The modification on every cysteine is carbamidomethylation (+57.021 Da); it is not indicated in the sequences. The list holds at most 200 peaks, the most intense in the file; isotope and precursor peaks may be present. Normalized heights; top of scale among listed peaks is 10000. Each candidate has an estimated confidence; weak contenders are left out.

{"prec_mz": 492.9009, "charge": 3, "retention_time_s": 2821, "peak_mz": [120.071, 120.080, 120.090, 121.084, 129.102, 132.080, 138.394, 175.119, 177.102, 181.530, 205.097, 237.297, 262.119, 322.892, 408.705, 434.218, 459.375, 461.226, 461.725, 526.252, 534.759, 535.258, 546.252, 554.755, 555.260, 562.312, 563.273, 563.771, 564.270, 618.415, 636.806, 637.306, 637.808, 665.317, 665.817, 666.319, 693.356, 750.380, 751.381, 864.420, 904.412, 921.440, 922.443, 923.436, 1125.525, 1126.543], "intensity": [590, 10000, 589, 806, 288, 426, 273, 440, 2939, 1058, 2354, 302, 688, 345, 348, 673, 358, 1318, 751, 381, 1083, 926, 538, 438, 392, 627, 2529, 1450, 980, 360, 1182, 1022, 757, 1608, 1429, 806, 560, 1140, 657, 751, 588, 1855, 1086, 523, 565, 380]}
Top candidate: FGFGFGNGMKQMR
Confidence: 0.99
Alternatives: none found
Molecular formula: C66H97N19O16S2
Precursor mass error: +0.4 ppm
Bond coverage: 11 of 12
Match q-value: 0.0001
Protein: A-kinase anchor protein 8-like (AKAP8L, Q9ULX6)
Residues whose order the peaks leave open: Q11-M12
Identified fragments:
| m/z | ion |
|---|---|
| 120.080 | imm. F |
| 121.084 | imm. F iso1 |
| 175.119 | y1 |
| 177.102 | a2 |
| 205.097 | b2 |
| 262.119 | internal GFG |
| 434.218 | y3 |
| 461.226 | y8++ |
| 461.725 | y8++ iso1 |
| 526.252 | y9-NH3++ |
| 534.759 | y9++ |
| 535.258 | y9++ iso1 |
| 554.755 | y10-NH3++ |
| 555.260 | y10-NH3++ iso1 |
| 562.312 | y4 |
| 563.273 | y10++ |
| 563.771 | y10++ iso1 |
| 564.270 | y10++ iso2 |
| 636.806 | y11++ |
| 637.306 | y11++ iso1 |
| 637.808 | y11++ iso2 |
| 665.317 | y12++ |
| 665.817 | y12++ iso1 |
| 666.319 | y12++ iso2 |
| 693.356 | y5 |
| 750.380 | y6 |
| 751.381 | y6 iso1 |
| 864.420 | y7 |
| 904.412 | y8-NH3 |
| 921.440 | y8 |
| 922.443 | y8 iso1 |
| 1125.525 | y10 |

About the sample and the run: Sample: Homo sapiens. Sample details: strain: HAP1; material: cells; genotype: ADO knockout, transfected with JUNB-FLAG plasmid; health: chronic myelogenous leukemia derived cell line; treatment: non-targeting control siRNA; dose: 25 nM siRNA; medium: IMDM; extract: JUNB-FLAG immunoprecipitation (Flag-Trap), Arg-C digest. Spectra from Orbitrap Eclipse, fragmentation method HCD.